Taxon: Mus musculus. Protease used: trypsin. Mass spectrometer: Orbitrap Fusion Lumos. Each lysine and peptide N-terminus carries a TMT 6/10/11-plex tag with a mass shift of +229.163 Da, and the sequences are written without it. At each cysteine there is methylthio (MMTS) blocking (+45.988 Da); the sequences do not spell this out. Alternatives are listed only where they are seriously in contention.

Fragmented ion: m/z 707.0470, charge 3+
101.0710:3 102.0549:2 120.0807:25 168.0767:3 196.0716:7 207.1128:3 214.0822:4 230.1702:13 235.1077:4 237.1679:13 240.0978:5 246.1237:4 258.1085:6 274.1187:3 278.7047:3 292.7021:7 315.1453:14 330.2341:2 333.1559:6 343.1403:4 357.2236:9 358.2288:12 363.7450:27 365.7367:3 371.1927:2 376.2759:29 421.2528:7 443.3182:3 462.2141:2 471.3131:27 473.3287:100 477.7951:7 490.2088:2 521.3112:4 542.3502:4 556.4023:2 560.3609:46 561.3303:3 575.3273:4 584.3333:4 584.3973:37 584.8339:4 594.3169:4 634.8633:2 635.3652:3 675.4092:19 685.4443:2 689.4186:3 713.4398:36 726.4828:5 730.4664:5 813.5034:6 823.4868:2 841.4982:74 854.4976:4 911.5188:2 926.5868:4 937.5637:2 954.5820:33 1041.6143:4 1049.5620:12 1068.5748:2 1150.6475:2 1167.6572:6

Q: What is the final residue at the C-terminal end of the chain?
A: K (lysine).

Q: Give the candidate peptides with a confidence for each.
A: QIIEQLSS[+79.9663]GFFSPK, probability 0.98

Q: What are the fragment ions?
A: y1 +K 376.28, y2 +P 473.33, y2(2+) 237.17, y3 +S 560.36, y5 +FF 854.50, y6 +G 911.52, b1 +Q 358.23, b2 +I 471.31, b3 +I 584.40, b4 +E 713.44, b5 +Q 841.50, b6 +L 954.58, b7 +S 1041.61, y3-H2O 542.35, y4-H2O 689.42, b5-H2O 823.49, b6-NH3 937.56, b9-H3PO4 1167.66, a1 330.23, a2 443.32, a3 556.40, a4 685.44, a5 813.50, a6 926.59, int FS-CO 207.11, int FS 235.11, int EQ-H2O 240.10, int EQ 258.11, int IEQ 371.19, imm Q 101.07, imm E 102.05, imm F 120.08, tag ion 230.17

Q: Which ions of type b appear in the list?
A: b1, b2, b3, b4, b5, b6 and b7.

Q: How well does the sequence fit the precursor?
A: Expected m/z 707.0462; deviation +1.1 ppm.

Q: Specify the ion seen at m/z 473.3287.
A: The signal at m/z 473.3287 corresponds to y2, namely the last 2 residues (PK), charge 1+.